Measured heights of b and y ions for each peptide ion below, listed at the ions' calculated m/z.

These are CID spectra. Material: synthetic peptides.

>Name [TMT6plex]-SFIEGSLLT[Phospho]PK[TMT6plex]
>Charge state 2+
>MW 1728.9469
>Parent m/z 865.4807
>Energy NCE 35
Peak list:
317.2022 ... 2 [b1]
376.2757 ... 15 [y1]
464.2707 ... 3 [b2]
473.3285 ... 100 [y2]
577.3547 ... 6 [b3]
633.8491 ... 2 [y9^2]
654.3425 ... 2 [y3]
706.3973 ... 13 [b4]
707.3832 ... 4 [y10^2]
763.4188 ... 11 [b5]
767.4266 ... 8 [y4]
850.4508 ... 6 [b6]
880.5106 ... 2 [y5]
963.5349 ... 11 [b7]
967.5427 ... 2 [y6]
1024.5641 ... 4 [y7]
1076.6189 ... 9 [b8]
1153.6067 ... 2 [y8]
1257.6329 ... 2 [b9]
1354.6857 ... 3 [b10]
$$$$

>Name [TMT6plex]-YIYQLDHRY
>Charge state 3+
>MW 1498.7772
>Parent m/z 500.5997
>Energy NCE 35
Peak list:
182.0812 ... 5 [y1]
238.1242 ... 31 [y3^2]
295.6377 ... 13 [y4^2]
338.1823 ... 12 [y2]
352.1797 ... 21 [y5^2]
393.2336 ... 24 [b1]
416.2090 ... 7 [y6^2]
475.2412 ... 100 [y3]
506.3176 ... 89 [b2]
554.2827 ... 1 [y8^2]
581.8083 ... 8 [b7^2]
590.2681 ... 78 [y4]
659.8589 ... 9 [b8^2]
669.3809 ... 89 [b3]
703.3522 ... 71 [y5]
797.4395 ... 57 [b4]
831.4108 ... 12 [y6]
910.5236 ... 4 [b5]
1025.5505 ... 9 [b6]
$$$$

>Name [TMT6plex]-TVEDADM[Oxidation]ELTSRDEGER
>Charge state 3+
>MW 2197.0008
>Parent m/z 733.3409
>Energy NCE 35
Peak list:
361.1830 ... 14 [y3]
490.2256 ... 57 [y4]
531.7623 ... 29 [y9^2]
669.8013 ... 71 [y11^2]
674.3558 ... 57 [b4]
727.3148 ... 29 [y12^2]
762.8334 ... 57 [y13^2]
854.8985 ... 100 [b13^2]
860.4199 ... 57 [b6]
919.4198 ... 29 [b14^2]
1012.4518 ... 43 [b16^2]
$$$$